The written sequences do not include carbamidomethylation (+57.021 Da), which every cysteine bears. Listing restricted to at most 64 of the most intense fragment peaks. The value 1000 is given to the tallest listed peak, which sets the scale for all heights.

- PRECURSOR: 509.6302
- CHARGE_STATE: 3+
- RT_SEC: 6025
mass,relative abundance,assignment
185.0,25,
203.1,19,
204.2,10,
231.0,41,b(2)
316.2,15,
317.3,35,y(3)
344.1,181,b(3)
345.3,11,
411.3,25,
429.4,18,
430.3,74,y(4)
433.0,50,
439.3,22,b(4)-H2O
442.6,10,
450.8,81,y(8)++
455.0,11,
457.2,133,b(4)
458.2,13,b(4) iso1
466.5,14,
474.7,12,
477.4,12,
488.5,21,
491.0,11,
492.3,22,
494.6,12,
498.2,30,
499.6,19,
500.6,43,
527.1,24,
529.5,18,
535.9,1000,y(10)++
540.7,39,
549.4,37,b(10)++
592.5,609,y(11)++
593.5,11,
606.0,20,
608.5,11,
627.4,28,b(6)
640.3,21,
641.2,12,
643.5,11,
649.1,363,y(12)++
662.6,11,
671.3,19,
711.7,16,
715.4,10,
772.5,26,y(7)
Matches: {"DDLLGLKENVIIGK": "99%"}
Mods: none | Formula: C68H119N17O22 | Calculated mass: 1525.8716 Da | Explained intensity: 81% | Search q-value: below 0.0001 | Protein match: DNA-directed RNA polymerase subunit beta' (rpoC, P60284) | Residues: 1160-1173 | Order not shown by the fragments: G5-L6, E8-V10, I12-K14

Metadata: This sample is of Staphylococcus aureus subsp. aureus str. Newman origin. Sample details: strain: Newman; material: cells; medium: chemically defined medium without methionine; treatment: methionine addition after methionine deprivation; dose: 10 mM methionine; time: 60 min after methionine addition; method: Orbitrap Elite, label-free. Digested with trypsin. Fragmentation = CID. Fragment masses are of low resolution, good to about 0.5 m/z.